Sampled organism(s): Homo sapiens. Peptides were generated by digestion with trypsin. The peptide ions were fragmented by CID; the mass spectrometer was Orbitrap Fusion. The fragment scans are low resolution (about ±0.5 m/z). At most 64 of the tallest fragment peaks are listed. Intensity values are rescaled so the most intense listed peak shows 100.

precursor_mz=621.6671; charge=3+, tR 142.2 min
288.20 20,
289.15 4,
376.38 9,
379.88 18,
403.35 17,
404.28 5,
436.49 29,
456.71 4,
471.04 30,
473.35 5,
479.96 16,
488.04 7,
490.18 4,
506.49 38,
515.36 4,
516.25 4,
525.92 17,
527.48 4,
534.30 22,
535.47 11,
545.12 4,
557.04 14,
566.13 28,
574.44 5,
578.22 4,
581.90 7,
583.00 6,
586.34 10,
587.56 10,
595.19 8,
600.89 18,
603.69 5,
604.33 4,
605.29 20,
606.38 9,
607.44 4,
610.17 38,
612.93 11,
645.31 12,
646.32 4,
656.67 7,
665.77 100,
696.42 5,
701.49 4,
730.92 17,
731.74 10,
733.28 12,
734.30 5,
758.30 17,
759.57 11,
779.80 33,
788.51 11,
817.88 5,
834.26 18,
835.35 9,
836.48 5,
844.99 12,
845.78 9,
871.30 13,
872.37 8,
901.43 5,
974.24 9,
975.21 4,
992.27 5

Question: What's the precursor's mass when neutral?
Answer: The value is 1861.979 Da, the product of (m/z − 1.00728) and 3.

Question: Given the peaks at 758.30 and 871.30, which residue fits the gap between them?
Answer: The step is 113.00; leucine or isoleucine (L/I) has residue mass 113.08 and matches it.

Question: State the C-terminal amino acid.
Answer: That is arginine (R).

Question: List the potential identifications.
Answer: [+229.1629]-DTQALLSATQAMDLR, probability 0.99

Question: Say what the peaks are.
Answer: y2 at 288.20 | y3 at 403.35 | y4 at 534.30 | y5 at 605.29 | y6 at 733.28 | y7 at 834.26 | y11²⁺ at 610.17 | b3 at 574.44 | b5 at 758.30 | b6 at 871.30 | b7²⁺ at 479.96 | b8²⁺ at 515.36 | b9²⁺ at 566.13 | b11²⁺ at 665.77 | b12²⁺ at 730.92 | b13²⁺ at 788.51 | b14²⁺ at 844.99 | b8-H2O²⁺ at 506.49 | b13-H2O²⁺ at 779.80 | b4 or y12²⁺ at 645.31 | y3 isotope at 404.28 | y5 isotope at 606.38 | y6 isotope at 734.30 | y7 isotope at 835.35 | b6 isotope at 872.37

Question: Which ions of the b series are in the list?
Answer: b3, b5, b6, b7, b8, b9, b11, b12, b13 and b14.

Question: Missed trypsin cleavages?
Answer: There are none.

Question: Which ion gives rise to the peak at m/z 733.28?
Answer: m/z 733.28 corresponds to y6, i.e. the last 6 residues (QAMDLR), charge 1+.

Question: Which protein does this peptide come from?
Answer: Solute carrier family 26 member 6 (SLC26A6, Q9BXS9), residues 11 to 25.